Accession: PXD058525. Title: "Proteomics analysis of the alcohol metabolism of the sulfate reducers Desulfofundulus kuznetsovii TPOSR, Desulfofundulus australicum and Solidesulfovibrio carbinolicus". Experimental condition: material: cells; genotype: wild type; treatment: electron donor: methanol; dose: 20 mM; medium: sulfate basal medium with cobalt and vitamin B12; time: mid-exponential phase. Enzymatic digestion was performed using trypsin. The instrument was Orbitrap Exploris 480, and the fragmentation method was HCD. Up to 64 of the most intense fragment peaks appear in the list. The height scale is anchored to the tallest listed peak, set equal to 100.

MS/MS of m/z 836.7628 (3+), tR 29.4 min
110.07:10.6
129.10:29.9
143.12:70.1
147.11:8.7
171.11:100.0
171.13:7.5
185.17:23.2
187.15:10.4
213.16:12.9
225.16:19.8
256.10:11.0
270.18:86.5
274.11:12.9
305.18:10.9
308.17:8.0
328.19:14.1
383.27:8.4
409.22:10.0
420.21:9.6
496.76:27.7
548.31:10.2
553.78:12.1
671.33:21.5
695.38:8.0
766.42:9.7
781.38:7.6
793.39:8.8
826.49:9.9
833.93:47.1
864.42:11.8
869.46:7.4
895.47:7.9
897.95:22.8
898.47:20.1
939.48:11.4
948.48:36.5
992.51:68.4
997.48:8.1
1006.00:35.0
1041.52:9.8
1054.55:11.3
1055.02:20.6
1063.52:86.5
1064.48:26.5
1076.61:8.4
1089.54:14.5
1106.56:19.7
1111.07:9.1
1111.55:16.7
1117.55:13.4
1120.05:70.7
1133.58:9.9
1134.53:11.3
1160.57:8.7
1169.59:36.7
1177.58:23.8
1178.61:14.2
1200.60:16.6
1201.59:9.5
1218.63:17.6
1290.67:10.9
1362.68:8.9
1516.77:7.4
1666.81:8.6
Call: not identified